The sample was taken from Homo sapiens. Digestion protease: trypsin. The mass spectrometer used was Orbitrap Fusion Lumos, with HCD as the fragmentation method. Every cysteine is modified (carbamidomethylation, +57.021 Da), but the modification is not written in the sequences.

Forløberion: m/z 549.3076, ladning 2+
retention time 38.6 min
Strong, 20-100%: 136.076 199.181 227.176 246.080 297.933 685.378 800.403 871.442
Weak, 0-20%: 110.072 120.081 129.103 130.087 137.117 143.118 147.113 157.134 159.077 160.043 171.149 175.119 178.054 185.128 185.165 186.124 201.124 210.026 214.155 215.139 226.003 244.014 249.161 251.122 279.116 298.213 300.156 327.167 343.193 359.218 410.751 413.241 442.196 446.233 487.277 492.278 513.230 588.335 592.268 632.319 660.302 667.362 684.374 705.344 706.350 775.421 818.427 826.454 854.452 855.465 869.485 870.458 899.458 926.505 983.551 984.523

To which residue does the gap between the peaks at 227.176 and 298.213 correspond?
The difference is 71.037, which corresponds to alanine (A), residue mass 71.037.

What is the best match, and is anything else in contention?
LLADPTGAFGK[+8.0142]
Assignment confidence: 99%

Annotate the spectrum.
199.181 [a2] | 685.378 [y7] | 871.442 [y9] | 227.176 [b2] | 800.403 [y8] | 120.081 [imm F] | 359.218 [y3] | 984.523 [y10] | 343.193 [y7²⁺] | 185.128 [int. LA] | 487.277 [y5] | 298.213 [b3] | 137.117 [y1-H2O] | 300.156 [int. LAD] | 413.241 [b4] | 157.134 [int. LA-CO] | 327.167 [int. PTGA] | 159.077 [int. TG] | 667.362 [y7-H2O] | 492.278 [b5-H2O]

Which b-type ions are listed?
b2, b3 and b4.

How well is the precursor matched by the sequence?
The error is -0.1 ppm relative to the theoretical m/z of 549.3077.